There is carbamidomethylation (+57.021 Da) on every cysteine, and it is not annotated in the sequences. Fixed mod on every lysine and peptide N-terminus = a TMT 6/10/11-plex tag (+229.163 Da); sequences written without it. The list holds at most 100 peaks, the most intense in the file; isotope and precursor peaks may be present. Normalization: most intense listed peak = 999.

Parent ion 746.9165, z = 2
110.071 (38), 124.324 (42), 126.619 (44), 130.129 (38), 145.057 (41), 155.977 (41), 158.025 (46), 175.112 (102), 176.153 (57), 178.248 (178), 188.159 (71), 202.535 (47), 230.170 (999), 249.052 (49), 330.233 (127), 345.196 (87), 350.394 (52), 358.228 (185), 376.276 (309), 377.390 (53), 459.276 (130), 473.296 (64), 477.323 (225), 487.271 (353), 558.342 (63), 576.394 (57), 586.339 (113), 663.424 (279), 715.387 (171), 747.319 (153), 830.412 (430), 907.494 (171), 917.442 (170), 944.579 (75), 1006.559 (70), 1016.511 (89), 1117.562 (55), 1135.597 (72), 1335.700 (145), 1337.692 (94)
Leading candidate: QEVEDSVTK
Match confidence: 0.99
Calculated mass: 1491.8186 Da; Error: -0.1 ppm; Bonds covered: 8 of 8; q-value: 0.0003; Protein: GRIP and coiled-coil domain-containing protein 2 (GCC2, Q8IWJ2); Protein positions: 104-112; Observed mass: 1491.818 Da; Residues whose order the peaks leave open: none
Marked peaks: 130.129 (reporter ion); 230.170 (tag ion); 330.233 (a1); 358.228 (b1); 376.276 (y1); 459.276 (a2); 477.323 (y2); 487.271 (b2); 558.342 (a3); 576.394 (y3); 586.339 (b3); 663.424 (y4); 715.387 (b4); 830.412 (b5); 907.494 (y6); 917.442 (b6); 1006.559 (y7); 1016.511 (b7); 1117.562 (b8); 1135.597 (y8)

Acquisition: Species: Homo sapiens. Experimental condition: material: secretome (cell culture supernatant). The proteins had been digested by trypsin. The experiment used Q Exactive as its mass spectrometer.